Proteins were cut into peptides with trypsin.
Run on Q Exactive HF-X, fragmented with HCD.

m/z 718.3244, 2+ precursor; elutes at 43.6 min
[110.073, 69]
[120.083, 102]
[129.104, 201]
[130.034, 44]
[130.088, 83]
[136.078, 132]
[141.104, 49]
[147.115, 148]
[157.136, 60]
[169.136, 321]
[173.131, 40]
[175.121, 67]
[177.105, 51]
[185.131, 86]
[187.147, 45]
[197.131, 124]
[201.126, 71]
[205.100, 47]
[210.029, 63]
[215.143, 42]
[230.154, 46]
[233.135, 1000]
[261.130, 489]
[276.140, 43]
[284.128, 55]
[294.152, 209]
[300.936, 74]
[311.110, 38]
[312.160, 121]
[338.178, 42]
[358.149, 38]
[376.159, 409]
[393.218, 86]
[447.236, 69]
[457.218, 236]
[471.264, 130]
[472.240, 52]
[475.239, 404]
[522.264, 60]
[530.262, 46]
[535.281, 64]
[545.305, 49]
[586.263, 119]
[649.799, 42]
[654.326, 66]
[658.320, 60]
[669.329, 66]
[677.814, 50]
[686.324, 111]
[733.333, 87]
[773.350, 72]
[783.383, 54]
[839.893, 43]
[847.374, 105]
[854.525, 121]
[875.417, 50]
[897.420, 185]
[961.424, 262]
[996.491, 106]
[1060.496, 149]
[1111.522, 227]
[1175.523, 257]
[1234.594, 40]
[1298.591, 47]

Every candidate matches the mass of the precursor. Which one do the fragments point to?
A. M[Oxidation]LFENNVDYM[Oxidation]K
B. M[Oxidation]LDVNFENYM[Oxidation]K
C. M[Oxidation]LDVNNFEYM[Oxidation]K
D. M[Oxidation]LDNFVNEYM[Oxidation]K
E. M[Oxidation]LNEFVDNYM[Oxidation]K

Choice C (M[Oxidation]LDVNNFEYM[Oxidation]K). Matched fragment ions of the b and y series: 5 for A, 9 for B, 11 for C, 8 for D and 5 for E.

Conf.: almost certain
Peak identities: 147.115 y1, 294.152 y2, 457.218 y3, 586.263 y4, 733.333 y5, 847.374 y6, 961.424 y7, 1060.496 y8, 1175.523 y9, 261.130 b2, 376.159 b3, 129.104 y1-H2O, 130.088 y1-NH3, 230.154 y2-CH4SO, 276.140 y2-H2O, 393.218 y3-CH4SO, 522.264 y4-CH4SO, 669.329 y5-CH4SO, 783.383 y6-CH4SO, 897.420 y7-CH4SO, 996.491 y8-CH4SO, 1111.522 y9-CH4SO, 197.131 b2-CH4SO, 312.160 b3-CH4SO, 358.149 b3-H2O, 233.135 a2, 686.324 precursor-CH4SO++, 311.110 internal YM[Oxidation], 475.239 internal VNNF, 120.083 Imm-F, 136.078 Imm-Y